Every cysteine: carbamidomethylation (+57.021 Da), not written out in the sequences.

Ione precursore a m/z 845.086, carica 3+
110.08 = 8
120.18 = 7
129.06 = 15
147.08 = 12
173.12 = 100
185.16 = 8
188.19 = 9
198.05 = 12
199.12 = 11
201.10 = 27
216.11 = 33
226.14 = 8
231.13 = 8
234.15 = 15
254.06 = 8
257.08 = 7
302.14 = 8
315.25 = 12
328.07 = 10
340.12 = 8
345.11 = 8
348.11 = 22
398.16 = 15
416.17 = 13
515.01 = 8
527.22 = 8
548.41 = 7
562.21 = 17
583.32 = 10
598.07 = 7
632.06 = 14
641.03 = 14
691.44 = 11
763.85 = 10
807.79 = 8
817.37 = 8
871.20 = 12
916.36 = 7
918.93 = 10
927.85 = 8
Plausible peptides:
#1 TVNTEALMM[Oxidation]VFHPQNLETLNSK	0.50
#2 TVNTEALM[Oxidation]MVFHPQNLETLNSK	0.50
Fragment ions (top candidate):
110.08 = 8 "imm H"
120.18 = 7 "imm F"
129.06 = 15 "y(1)-H2O+"
147.08 = 12 "y(1)+"
173.12 = 100 "a(2)+"
185.16 = 8 "n/a"
188.19 = 9 "n/a"
198.05 = 12 "n/a"
199.12 = 11 "n/a"
201.10 = 27 "b(2)+"
216.11 = 33 "y(2)-H2O+"
226.14 = 8 "n/a"
231.13 = 8 "y(4)++"
234.15 = 15 "y(2)+"
254.06 = 8 "n/a"
257.08 = 7 "n/a"
302.14 = 8 "n/a"
315.25 = 12 "b(3)+"
328.07 = 10 "n/a"
340.12 = 8 "n/a"
345.11 = 8 "n/a"
348.11 = 22 "y(3)+"
398.16 = 15 "b(4)-H2O+"
416.17 = 13 "b(4)+"
515.01 = 8 "n/a"
527.22 = 8 "b(5)-H2O+"
548.41 = 7 "n/a"
562.21 = 17 "y(5)+"
583.32 = 10 "n/a"
598.07 = 7 "n/a"
632.06 = 14 "n/a"
641.03 = 14 "y(11)++"
691.44 = 11 "y(6)+"
763.85 = 10 "y(13)++"
807.79 = 8 "n/a"
817.37 = 8 "n/a"
871.20 = 12 "n/a"
916.36 = 7 "n/a"
918.93 = 10 "n/a"
927.85 = 8 "n/a"

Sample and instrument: The sample was digested using trypsin. Measured on Orbitrap Fusion Lumos. Fragment masses are of low resolution, good to about 0.5 m/z.